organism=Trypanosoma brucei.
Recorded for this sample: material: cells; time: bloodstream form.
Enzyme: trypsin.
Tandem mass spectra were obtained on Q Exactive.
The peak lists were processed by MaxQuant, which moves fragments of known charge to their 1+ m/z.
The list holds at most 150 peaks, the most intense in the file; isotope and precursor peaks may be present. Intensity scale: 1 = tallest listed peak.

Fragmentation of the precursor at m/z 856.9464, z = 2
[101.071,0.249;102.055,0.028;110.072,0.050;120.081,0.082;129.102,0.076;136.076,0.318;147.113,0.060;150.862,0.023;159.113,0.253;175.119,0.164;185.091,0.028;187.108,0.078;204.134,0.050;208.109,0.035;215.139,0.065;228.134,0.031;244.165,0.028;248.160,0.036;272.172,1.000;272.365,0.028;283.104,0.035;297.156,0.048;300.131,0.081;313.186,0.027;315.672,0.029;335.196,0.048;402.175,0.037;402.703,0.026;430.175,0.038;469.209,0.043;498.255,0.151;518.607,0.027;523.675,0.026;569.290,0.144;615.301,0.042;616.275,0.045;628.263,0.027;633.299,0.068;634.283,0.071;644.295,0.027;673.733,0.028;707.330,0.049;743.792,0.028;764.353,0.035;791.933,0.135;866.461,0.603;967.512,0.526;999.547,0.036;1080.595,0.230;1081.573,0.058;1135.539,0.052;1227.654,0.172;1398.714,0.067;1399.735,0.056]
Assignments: 101.071 = immonium Q; 120.081 = immonium F; 129.102 = y1-H2O; 136.076 = immonium Y; 147.113 = y1; 159.113 = a2; 185.091 = int PS; 187.108 = b2; 215.139 = int IT; 228.134 = int VQ; 248.160 = y2; 297.156 = b3-H2O; 300.131 = int QGN; 335.196 = y3; 469.209 = b5-NH3; 498.255 = y4; 569.290 = y5; 616.275 = b6-NH3; 633.299 = b6; 866.461 = y8; 967.512 = y9; 1080.595 = y10; 1227.654 = y11; 1398.714 = y13
Match: SVQGNFITPSIAYSTK
Estimated probability: 99%
Monoisotopic mass: 1711.8781 Da; Mass error: +0.1 ppm; Explained intensity: 60%; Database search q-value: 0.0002; Protein: Uncharacterized protein (Tb06.5F5.940, Q583L9); Position in protein: 940-955